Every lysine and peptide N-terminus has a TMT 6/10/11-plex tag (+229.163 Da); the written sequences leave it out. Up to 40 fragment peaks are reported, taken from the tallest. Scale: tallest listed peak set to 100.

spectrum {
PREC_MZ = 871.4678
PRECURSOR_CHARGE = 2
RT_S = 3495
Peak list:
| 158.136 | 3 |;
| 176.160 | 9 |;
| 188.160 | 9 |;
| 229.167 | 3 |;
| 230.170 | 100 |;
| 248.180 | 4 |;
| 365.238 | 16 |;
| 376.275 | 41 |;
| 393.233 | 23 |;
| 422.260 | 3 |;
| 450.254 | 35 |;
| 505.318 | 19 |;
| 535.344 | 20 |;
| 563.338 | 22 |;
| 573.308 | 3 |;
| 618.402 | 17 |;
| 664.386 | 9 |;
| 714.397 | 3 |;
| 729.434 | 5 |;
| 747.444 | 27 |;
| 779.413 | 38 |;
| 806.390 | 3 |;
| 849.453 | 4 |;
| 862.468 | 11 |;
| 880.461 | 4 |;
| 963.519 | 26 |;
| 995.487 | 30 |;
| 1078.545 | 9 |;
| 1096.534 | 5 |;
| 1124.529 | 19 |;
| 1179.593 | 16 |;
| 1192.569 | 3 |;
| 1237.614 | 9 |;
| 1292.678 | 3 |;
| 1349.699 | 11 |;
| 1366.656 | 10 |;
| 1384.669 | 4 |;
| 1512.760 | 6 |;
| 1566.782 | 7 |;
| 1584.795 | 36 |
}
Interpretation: YGITDTDELEK, 0.99
Mods: only the fixed ones; Formula: C71[13C]8H126N14[15N]2O27; Monoisotopic mass: 1740.9187 Da; Precursor mass error: +1.3 ppm; Matched intensity: 85%; Taxon: Drosophila melanogaster; Measured neutral mass: 1740.921 Da
Assigned peaks:
m/z 376.275: y1
m/z 505.318: y2
m/z 618.402: y3
m/z 747.444: y4
m/z 862.468: y5
m/z 963.519: y6
m/z 1078.545: y7
m/z 1179.593: y8
m/z 1292.678: y9
m/z 1349.699: y10
m/z 393.233: b1
m/z 450.254: b2
m/z 563.338: b3
m/z 664.386: b4
m/z 779.413: b5
m/z 880.461: b6
m/z 995.487: b7
m/z 1124.529: b8
m/z 1237.614: b9
m/z 1366.656: b10
m/z 729.434: y4-H2O
m/z 365.238: a1
m/z 422.260: a2
m/z 535.344: a3
m/z 1096.534: a8
m/z 230.170: whole tag

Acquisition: The sample is from Drosophila melanogaster. Conditions of this sample: run type: fraction series; strain: w1118; material: thorax (skeletal muscle), male; mixed conditions: age 1 week and 8 weeks; fraction: 6. The peptides result from digestion with trypsin. Which instrument and fragmentation? Orbitrap Fusion and HCD.